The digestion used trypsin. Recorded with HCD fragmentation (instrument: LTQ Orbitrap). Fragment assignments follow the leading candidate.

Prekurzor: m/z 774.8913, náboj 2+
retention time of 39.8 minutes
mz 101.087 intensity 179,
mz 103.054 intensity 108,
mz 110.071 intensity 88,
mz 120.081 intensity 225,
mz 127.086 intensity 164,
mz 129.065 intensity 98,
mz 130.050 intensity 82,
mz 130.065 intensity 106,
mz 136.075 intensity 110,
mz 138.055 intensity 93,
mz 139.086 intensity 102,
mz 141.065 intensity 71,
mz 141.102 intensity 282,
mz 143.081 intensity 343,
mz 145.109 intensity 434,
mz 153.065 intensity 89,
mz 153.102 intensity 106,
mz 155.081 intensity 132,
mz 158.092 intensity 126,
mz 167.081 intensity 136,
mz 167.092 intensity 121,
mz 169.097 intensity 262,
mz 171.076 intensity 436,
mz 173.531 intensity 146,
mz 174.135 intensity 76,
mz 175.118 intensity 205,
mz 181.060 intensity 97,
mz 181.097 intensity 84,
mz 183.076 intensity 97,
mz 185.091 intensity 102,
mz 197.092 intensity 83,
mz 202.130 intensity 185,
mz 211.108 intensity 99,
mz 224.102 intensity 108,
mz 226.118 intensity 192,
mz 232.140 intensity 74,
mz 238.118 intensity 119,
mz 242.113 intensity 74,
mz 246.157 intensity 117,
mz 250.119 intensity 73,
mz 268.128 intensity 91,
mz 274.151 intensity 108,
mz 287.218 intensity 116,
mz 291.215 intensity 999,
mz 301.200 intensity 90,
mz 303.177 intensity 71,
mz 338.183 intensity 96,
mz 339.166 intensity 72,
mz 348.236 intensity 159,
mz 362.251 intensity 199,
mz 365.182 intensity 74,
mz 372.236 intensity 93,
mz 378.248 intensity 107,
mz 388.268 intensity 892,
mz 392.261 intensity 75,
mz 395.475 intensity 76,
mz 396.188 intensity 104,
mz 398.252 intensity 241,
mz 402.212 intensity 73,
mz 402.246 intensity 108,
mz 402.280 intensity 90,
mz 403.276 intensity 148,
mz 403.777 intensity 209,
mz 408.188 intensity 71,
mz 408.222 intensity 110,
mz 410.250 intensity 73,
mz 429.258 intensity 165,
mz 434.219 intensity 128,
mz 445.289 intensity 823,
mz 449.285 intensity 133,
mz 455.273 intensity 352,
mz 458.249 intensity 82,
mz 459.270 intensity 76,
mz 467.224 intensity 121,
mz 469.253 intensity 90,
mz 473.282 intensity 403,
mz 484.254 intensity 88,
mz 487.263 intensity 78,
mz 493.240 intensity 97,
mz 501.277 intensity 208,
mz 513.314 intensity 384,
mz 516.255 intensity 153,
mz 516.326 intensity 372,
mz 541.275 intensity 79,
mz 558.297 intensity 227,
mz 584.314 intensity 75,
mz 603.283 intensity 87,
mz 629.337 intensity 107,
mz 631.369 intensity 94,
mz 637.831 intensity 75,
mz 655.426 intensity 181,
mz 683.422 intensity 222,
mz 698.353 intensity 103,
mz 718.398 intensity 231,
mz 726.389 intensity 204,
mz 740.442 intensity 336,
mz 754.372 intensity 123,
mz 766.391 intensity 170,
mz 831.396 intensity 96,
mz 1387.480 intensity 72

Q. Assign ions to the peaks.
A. 145.109 whole tag; 246.157 a1; 274.151 b1; 291.215 y1; 388.268 y2; 402.212 b2; 445.289 y3; 516.255 b3; 603.283 b4; 631.369 y4; 698.353 b5-H2O; 718.398 y5; 766.391 parent-NH3++; 831.396 b6

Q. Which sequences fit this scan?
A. (itraq4)-EQNSLDSWGPK(itraq4)
Estimated confidence: 0.99

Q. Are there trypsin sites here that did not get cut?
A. No missed sites.

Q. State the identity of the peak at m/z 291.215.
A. What appears at m/z 291.215 is y1, namely the last residue (K), charge 1+.

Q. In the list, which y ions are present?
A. y1, y2, y3, y4 and y5.

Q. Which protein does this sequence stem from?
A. Integrin alpha-IIb (ITGA2B, P08514), residues 800 to 810.